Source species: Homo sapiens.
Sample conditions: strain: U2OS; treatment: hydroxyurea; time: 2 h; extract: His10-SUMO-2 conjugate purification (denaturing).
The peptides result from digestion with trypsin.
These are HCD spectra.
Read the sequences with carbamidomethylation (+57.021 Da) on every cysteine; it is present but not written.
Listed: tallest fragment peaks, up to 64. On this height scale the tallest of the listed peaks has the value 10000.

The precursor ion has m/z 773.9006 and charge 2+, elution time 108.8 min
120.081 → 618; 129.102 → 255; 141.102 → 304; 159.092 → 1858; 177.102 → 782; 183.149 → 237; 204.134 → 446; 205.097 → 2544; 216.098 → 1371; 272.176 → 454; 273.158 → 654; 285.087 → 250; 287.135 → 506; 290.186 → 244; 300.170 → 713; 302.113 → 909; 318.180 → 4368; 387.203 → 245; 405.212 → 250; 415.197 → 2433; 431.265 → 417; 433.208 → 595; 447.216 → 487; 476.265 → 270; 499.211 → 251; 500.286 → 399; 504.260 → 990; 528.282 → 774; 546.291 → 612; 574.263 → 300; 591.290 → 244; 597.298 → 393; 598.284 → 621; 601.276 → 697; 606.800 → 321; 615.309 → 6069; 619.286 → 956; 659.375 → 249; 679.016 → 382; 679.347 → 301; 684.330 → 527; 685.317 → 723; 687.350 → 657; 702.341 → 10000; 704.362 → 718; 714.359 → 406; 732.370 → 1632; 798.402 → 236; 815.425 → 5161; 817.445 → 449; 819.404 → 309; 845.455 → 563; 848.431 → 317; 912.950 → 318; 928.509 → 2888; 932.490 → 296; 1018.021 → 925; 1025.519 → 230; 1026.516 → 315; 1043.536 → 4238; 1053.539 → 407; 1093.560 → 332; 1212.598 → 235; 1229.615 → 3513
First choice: GFIWDLISPAENGK (99%)
Modified residues: none
Chemical formula: C72H107N17O21
Error: +2.5 ppm
Explained intensity: 83%
Bond coverage: 10 of 13
Protein match: Chromodomain-helicase-DNA-binding protein 8 (CHD8, Q9HCK8)
Precursor neutral mass: 1545.787 Da
Peak annotations: 702.341 y7 | 615.309 y6 | 815.425 y8 | 318.180 b3 | 1043.536 y10 | 1229.615 b11 | 928.509 y9 | 205.097 b2 | 415.197 int. IWD | 159.092 imm(W) | 732.370 b6 | 504.260 b4 | 619.286 b5 | 302.113 int. WD | 177.102 a2 | 528.282 int. IWDL | 685.317 y7-NH3 | 300.170 b3-H2O | 601.276 b5-H2O | 598.284 y6-NH3 | 120.081 imm(F) | 845.455 b7 | 684.330 y7-H2O | 447.216 y4 | 204.134 y2 | 714.359 b6-H2O | 597.298 y6-H2O | 606.800 y11-NH3++ | 1026.516 y10-NH3 | 932.490 b8 | 476.265 a4 | 129.102 y1-H2O | 290.186 a3 | 591.290 a5 | 798.402 y8-NH3 | 1212.598 y11-NH3 | 1025.519 y10-H2O